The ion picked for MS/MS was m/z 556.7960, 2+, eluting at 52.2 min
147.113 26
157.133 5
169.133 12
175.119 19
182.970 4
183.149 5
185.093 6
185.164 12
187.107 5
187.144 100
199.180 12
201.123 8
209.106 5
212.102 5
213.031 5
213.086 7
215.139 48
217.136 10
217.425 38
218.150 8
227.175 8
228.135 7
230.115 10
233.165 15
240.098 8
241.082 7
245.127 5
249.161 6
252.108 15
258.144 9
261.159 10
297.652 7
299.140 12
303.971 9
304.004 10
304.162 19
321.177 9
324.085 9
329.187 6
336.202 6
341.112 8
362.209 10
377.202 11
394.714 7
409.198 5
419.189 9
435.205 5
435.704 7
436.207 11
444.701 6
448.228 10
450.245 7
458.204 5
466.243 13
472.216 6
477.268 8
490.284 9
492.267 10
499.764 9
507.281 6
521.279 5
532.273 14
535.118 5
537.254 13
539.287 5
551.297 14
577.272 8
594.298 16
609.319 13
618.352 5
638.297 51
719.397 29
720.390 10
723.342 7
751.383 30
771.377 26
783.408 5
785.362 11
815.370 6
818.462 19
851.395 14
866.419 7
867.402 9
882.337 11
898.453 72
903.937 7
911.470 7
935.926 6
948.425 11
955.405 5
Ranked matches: {"TLFITTDSSK": 0.99}
Chemical formula: C49H81N11O18
Error: +1.2 ppm
Backbone bonds with an ion: 7 of 9
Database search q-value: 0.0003
From protein: Lysine-specific demethylase (KDM3B, E1BE97)
Taxon: Bos taurus
Precursor neutral mass: 1111.577 Da
Order not fixed by the main ion series: T1-L2
Assigned peaks: 147.113 is y1; 187.144 is a2; 215.139 is b2; 321.177 is y3; 362.209 is b3; 436.207 is y4; 537.254 is y5; 638.297 is y6; 751.383 is y7; 898.453 is y8

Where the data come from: The biological material was derived from Bos taurus. Experimental condition: material: testes parenchyma. The protein sample was treated with trypsin for digestion. Instrument used: Q Exactive. Fragmentation used: HCD.